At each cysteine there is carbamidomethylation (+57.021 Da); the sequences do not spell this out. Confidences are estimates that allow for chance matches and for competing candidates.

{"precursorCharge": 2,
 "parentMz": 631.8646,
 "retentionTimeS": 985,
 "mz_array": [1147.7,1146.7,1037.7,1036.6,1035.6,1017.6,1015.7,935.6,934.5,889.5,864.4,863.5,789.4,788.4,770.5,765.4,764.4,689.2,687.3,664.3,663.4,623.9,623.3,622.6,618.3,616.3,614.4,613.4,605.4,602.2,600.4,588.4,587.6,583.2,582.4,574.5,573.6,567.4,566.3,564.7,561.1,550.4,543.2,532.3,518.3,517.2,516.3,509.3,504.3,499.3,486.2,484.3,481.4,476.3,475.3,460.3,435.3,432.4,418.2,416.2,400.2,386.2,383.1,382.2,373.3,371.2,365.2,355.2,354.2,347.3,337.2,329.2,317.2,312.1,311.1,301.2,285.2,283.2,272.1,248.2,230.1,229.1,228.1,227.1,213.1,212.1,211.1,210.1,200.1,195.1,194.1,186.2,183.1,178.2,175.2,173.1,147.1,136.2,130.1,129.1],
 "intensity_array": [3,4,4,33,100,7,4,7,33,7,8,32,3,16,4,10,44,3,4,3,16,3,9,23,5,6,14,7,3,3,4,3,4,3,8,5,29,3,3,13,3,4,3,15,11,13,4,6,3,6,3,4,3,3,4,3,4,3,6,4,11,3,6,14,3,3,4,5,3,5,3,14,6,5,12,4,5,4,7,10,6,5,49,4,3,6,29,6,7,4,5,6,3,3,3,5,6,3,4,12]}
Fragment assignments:
y1-H2O: 129.1
y1: 147.1
a2: 200.1
b2-H2O: 210.1
b2-NH3: 211.1
b2: 228.1
y2: 248.2
a3: 301.2
b3-H2O: 311.1
b3: 329.2
y3: 347.3
b4-H2O: 382.2
y4-H2O: 386.2
b4: 400.2
b5-H2O: 481.4
b5: 499.3
y5: 532.3
b6-H2O or y11^2: 582.4
b6: 600.4
parent-H2O^2: 622.6
y6: 663.4
y6 M+1: 664.3
y7: 764.4
y7 M+1: 765.4
y8: 863.5
y8 M+1: 864.4
y9: 934.5
y9 M+1: 935.6
b10: 1015.7
y10-H2O: 1017.6
y10: 1035.6
y10 M+1: 1036.6
Suggested sequence: VQTAVTMKGVTK (0.99)
Modified residues: none
Calculated monoisotopic mass: 1261.7064 Da
Mass error: +6.5 ppm
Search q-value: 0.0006
Protein: Charged multivesicular body protein 1A (CHMP1A, A0A4X1TD22)
Organism: Sus scrofa
Precursor neutral mass: 1261.715 Da
Residues the ladder does not order: V1-Q2, K8-G9

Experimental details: Derived from Sus scrofa domesticus. Sample details: strain: Duroc; material: seminal plasma extracellular vesicles; method: nano-LC C18, Orbitrap Fusion Lumos, positive mode, data-dependent acquisition. The protease used was trypsin. Fragmentation: HCD. Fragment m/z values are accurate only to about 0.5.